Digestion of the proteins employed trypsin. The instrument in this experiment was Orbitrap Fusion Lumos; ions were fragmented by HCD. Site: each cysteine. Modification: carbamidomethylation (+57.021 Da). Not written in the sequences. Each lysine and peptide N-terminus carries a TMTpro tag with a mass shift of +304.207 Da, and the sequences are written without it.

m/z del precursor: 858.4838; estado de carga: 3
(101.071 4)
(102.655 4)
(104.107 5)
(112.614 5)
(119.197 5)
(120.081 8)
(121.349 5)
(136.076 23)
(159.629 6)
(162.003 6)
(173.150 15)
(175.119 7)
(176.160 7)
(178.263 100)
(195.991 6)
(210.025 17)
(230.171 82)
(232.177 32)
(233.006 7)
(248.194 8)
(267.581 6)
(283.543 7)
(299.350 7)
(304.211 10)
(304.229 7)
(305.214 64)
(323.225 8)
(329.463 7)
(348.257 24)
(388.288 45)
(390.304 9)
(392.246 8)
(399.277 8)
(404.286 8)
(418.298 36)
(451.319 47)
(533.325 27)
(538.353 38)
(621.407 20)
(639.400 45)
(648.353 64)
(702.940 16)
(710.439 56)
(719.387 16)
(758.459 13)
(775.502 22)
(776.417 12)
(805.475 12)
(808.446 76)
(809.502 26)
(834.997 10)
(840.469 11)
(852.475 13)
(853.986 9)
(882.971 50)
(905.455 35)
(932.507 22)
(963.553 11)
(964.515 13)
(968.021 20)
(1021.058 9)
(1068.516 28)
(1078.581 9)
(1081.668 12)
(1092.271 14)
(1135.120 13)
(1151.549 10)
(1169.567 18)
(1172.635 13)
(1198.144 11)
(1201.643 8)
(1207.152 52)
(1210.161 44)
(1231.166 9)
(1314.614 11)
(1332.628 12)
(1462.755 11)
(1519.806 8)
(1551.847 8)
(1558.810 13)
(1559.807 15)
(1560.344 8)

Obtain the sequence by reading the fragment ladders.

The precursor m/z of 858.4838 at charge 3+ translates to a neutral mass of 2572.430 Da.

Stepping through the y ions from the C-terminus, beginning from water plus a proton (19.018):
y1 451.319: +432.301 = K(+304.21)
y2 538.353: +87.034 = S
y3 639.400: +101.047 = T
y4 710.439: +71.039 = A
y5 809.502: +99.063 = V
Final y -> MH+: 1763.93 = a gap that this step does not resolve

b series, N-terminal end first, starting from the mass of a proton (1.007):
b1 418.298: +417.291 = L/I with the terminal +304.21
b2 533.325: +115.027 = D
b3 648.353: +115.028 = D
b4 719.387: +71.034 = A
b5 776.417: +57.030 = G
b6 905.455: +129.038 = E
b7 1068.516: +163.061 = Y
b8 1169.567: +101.051 = T
b9 1332.628: +163.061 = Y

Joining the ladders at b 1332.628 and y 809.502: 432.31 = K(+304.21)

The assignment is LDDAGEYTYKVATSK, and calculation gives its mass as 2572.421 Da. The steps do not tell L from I, so the letters chosen there are not shown by the ladders.

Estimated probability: 99%
Peak identities: Imm-Y at 136.08, cleaved tag at 305.21, a1 at 390.30, b1 at 418.30, y1 at 451.32, b2 at 533.33, y2 at 538.35, y6^2 at 621.41, y3 at 639.40, b3 at 648.35, y7^2 at 702.94, y4 at 710.44, b4 at 719.39, b5 at 776.42, y5 at 809.50, y9^2 at 835.00, prec-H2O^3 at 852.48, b10^2 at 882.97, b6 at 905.46, b11^2 at 932.51, y12^2 at 963.55, b12^2 at 968.02, y13^2 at 1021.06, b7 at 1068.52, y14^2 at 1078.58, b8-H2O at 1151.55, b8 at 1169.57, b9-H2O at 1314.61, b9 at 1332.63